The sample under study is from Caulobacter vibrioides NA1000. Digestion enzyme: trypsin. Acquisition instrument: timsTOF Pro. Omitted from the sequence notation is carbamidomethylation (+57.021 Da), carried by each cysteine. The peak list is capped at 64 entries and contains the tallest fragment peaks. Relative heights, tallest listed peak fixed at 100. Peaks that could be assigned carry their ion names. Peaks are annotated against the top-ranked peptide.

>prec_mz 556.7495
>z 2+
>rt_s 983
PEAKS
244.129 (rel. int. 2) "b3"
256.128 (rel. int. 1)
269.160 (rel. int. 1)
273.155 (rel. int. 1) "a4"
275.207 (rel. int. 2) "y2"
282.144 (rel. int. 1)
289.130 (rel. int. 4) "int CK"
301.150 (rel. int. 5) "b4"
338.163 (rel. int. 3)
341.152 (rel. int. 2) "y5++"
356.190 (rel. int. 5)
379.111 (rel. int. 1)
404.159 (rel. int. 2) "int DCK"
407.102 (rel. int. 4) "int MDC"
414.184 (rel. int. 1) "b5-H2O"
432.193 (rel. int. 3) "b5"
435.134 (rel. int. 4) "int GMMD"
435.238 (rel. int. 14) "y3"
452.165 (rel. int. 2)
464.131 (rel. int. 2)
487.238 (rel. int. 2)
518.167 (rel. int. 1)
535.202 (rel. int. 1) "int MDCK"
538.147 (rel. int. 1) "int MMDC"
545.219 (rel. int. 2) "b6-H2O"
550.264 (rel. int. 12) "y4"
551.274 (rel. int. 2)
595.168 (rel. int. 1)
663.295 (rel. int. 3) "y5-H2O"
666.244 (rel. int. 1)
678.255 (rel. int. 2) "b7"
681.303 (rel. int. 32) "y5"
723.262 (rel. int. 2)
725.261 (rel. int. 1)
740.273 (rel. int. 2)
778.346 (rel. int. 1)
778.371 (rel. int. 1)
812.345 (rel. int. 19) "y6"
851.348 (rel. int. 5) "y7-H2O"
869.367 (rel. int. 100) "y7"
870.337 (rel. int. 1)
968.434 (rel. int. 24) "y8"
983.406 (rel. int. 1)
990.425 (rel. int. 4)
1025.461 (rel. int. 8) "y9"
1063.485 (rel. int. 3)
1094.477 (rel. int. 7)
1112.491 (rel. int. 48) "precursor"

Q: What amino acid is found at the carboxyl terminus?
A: It is lysine (K).

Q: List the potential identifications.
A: SGVGMMDCKK
Posterior probability: 0.99

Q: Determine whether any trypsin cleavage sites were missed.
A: 1 altogether: after K9.